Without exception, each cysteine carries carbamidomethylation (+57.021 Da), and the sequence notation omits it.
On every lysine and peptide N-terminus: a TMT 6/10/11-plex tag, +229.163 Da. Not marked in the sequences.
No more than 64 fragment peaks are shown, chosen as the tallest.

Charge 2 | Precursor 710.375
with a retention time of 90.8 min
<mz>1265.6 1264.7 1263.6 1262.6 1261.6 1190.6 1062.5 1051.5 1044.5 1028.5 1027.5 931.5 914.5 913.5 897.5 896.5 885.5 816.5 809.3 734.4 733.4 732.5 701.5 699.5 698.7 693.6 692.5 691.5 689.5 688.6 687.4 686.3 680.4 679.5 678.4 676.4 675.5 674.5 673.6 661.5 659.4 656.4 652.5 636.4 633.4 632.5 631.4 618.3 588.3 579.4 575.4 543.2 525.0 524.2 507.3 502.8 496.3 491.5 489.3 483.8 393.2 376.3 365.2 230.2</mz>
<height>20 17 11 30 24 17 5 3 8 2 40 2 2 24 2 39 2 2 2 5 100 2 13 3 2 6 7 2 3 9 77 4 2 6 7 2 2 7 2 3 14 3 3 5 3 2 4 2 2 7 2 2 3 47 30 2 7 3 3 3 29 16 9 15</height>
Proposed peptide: YMYPEMK, near certain
Modified residues: only the fixed ones
Molecular formula: C60[13C]8H104N10[15N]2O16S2
Protein match: DENN domain-containing protein 11 (DENND11, A4D1U4)
Protein positions: 221-227
Organism: Homo sapiens
Marked peaks: a1 = 365.2 | y1 = 376.3 | b1 = 393.2 | y2-H2O = 489.3 | a2 = 496.3 | y2 = 507.3 | b2 = 524.2 | y3-H2O = 618.3 | y3 = 636.4 | a3 = 659.4 | b3 = 687.4 | p-H2O^2 = 701.5 | y4 = 733.4 | y4 13C = 734.4 | y5 = 896.5 | y5 13C = 897.5 | b5 = 913.5 | b5 13C = 914.5 | y6 = 1027.5 | y6 13C = 1028.5 | b6 = 1044.5

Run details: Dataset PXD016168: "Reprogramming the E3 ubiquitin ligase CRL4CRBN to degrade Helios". Species sampled: Homo sapiens. Sample details: run type: fraction series; strain: Jurkat; material: cells; health: T-cell acute lymphoblastic leukemia cell line; time: 4 hours; tmt channels: vehicle (DMSO) x3, ALV1 1 µM, ALV2 1 µM; fraction: 7. Proteolysis: trypsin. Setup: Orbitrap Fusion Lumos, CID. Expect fragment mass errors of up to 0.5 m/z.